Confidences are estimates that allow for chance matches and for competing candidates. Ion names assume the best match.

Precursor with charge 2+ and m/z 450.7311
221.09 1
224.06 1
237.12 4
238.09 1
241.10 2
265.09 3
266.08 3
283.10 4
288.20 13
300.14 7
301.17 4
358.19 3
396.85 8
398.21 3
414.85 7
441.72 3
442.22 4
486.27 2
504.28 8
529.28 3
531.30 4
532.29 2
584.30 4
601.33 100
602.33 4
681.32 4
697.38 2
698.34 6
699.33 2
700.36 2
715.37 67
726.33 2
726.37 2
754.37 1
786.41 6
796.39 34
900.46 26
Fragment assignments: 288.20: y2, 301.17: y5^2, 358.19: y6^2, 441.72: precursor-18^2, 442.22: precursor-17^2, 486.27: y4-18, 504.28: y4, 584.30: y5-17, 601.33: y5, 698.34: y6-17, 715.37: y6, 786.41: y7, 900.46: precursor
Leading candidate: NANPSELR (0.99)
Chemical formula: C36H61N13O14; Theoretical neutral mass: 899.4461 Da; Bond coverage: 5 of 7; Neutral mass: 899.448 Da; Residues whose order the peaks leave open: S5-E6, L7-R8

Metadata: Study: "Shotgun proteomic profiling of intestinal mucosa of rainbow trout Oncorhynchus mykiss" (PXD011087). Source organism: Oncorhynchus mykiss. The sample: material: posterior intestinal mucosa; treatment: Yersinia ruckeri biotype 1 (CSF007-82) bath exposure; time: 3 days post exposure; extract: FASP tryptic digest. Digestion of the proteins employed trypsin. MS instrument: TripleTOF 5600.